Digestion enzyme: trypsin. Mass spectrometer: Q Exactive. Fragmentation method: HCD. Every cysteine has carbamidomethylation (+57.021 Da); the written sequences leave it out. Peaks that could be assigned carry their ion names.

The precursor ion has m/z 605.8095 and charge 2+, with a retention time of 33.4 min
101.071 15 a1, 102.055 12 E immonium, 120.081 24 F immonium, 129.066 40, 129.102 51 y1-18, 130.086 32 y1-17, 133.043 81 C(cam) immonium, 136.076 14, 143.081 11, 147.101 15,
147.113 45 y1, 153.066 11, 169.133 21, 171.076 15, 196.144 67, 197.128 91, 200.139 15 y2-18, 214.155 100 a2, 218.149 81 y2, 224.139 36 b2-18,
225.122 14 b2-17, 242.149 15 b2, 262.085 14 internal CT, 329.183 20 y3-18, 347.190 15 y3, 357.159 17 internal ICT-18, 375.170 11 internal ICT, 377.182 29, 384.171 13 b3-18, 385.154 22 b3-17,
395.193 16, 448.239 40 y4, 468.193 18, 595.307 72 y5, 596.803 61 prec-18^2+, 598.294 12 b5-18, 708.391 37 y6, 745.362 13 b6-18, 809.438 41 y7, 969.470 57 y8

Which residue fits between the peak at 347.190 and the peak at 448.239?
The gap equals 101.049 and corresponds to threonine (T), which has a residue mass of 101.048.

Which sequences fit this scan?
- QICTIFTEAK [0.99]

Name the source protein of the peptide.
Albumin 1 (alb1, P21848), residues 24 to 33; number of other genes with the same peptide: 2.